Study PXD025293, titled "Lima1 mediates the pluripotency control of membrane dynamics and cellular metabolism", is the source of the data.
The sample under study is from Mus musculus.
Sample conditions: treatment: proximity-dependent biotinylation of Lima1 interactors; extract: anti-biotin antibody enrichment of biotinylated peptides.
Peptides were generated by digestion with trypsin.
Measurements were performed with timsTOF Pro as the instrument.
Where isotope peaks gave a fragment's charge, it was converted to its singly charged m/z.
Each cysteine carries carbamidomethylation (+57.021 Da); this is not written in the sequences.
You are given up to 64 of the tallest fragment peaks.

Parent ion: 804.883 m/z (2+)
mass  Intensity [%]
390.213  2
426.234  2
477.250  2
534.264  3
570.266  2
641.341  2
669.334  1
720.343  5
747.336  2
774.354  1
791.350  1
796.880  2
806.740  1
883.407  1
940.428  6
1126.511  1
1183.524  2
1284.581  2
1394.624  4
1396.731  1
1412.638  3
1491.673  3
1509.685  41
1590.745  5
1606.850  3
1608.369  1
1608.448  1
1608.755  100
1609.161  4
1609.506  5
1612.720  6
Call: VPQTGWGYWGSWGK [very high]
Mods: none
Formula: C78H101N19O19
Observed mass: 1607.751 Da
Specificity: one end was not made by the enzyme
Ion assignments: y3 390.213 | b4 426.234 | y4 477.250 | y5 534.264 | internal PQTGW 570.266 | a6 641.341 | b6 669.334 | y6 720.343 | y7 883.407 | y8 940.428 | y9 1126.511 | y10 1183.524 | y11 1284.581 | y12-H2O 1394.624 | y12 1412.638 | y13-H2O 1491.673 | y13 1509.685 | prec 1608.755